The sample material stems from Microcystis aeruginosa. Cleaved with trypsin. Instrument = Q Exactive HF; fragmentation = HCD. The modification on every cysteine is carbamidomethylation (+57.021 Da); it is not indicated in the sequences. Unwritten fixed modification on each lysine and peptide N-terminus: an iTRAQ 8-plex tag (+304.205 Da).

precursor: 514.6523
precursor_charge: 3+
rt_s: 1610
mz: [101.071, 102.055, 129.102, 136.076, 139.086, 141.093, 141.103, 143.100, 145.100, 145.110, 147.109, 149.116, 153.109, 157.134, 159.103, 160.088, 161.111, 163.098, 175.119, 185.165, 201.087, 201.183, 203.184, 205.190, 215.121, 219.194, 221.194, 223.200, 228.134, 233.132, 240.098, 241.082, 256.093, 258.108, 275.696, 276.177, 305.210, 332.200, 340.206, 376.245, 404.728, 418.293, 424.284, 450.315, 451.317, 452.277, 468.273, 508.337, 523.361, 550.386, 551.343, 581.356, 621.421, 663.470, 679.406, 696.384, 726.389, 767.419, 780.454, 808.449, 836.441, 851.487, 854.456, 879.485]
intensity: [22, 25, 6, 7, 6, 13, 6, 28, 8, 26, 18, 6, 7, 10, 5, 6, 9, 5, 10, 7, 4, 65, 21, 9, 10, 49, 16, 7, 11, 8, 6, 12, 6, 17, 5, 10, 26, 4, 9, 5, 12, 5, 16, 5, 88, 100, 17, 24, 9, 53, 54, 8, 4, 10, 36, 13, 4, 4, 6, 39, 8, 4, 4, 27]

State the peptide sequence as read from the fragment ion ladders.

With m/z 514.6523 and charge 3+, the precursor has a neutral mass of 1540.935 Da.

With water plus a proton (19.018) as the starting point, the y ladder from the C-terminus reads:
y1 451.317: +432.299 = K(+304.21)
y2 550.386: +99.069 = V
y3 663.470: +113.084 = L/I
Between the last y ion and the whole peptide (MH+): 878.47 = a gap, not read here

Beginning at a proton (1.007), read the b ions from the N-terminus:
b1 452.277: +451.270 = F with the terminal +304.21
b2 551.343: +99.066 = V
b3 679.406: +128.063 = Q
b4 808.449: +129.043 = E
b5 879.485: +71.036 = A
Interval from the last b ion to the full peptide (MH+ less H2O): 644.45 = a gap, not read here

The spectrum matches FVQEAIVK, whose calculated mass is 1540.944 Da. The steps do not tell L from I, so the letters chosen there are not shown by the ladders.

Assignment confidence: secure
Fragment assignments: 101.07 -> imm Q; 102.06 -> imm E; 201.09 -> internal EA; 228.13 -> internal VQ; 240.10 -> internal QE-H2O; 258.11 -> internal QE; 275.70 -> y2(2+); 305.21 -> intact tag; 424.28 -> a1; 451.32 -> y1; 452.28 -> b1; 550.39 -> y2; 551.34 -> b2; 663.47 -> y3; 679.41 -> b3; 780.45 -> a4; 808.45 -> b4; 851.49 -> a5; 879.49 -> b5